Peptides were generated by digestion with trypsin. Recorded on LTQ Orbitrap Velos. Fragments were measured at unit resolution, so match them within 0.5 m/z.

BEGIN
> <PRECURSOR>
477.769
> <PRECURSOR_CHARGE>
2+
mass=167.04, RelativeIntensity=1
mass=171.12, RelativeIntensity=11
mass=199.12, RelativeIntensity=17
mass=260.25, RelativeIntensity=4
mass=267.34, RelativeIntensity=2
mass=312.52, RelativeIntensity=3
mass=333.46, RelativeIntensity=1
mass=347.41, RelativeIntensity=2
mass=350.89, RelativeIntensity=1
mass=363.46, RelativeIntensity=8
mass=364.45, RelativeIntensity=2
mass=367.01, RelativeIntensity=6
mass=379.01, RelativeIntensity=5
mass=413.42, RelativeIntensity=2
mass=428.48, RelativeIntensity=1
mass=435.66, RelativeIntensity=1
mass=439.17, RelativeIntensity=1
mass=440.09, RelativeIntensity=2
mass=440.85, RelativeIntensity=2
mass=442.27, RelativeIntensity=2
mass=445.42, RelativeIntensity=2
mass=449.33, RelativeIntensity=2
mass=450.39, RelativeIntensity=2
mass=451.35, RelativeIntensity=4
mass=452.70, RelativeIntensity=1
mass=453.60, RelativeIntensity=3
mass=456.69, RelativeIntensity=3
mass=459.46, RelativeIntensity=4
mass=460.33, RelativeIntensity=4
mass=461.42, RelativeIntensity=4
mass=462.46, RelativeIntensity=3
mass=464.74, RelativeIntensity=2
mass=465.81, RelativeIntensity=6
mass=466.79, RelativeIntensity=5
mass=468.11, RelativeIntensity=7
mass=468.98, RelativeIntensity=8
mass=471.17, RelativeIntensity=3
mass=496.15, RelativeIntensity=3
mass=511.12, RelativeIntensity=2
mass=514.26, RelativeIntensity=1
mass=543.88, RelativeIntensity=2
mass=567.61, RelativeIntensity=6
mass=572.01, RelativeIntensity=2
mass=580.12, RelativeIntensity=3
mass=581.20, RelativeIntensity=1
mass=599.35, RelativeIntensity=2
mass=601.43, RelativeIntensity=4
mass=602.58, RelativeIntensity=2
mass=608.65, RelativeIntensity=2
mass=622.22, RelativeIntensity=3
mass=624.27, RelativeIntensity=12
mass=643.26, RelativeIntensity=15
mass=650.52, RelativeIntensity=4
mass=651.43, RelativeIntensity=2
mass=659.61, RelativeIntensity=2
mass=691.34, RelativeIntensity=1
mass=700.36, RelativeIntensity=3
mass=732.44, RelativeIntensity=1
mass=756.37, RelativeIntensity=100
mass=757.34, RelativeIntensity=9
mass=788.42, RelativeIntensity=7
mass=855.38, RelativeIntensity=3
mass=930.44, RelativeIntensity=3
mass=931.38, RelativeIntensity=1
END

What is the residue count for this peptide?
8 amino acid residues.

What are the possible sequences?
1. VVIFYGEK (confidence 99%)

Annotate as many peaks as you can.
171.12,a2
199.12,b2
496.15,y4
622.22,b5
643.26,y5
756.37,y6
757.34,y6 13C
855.38,y7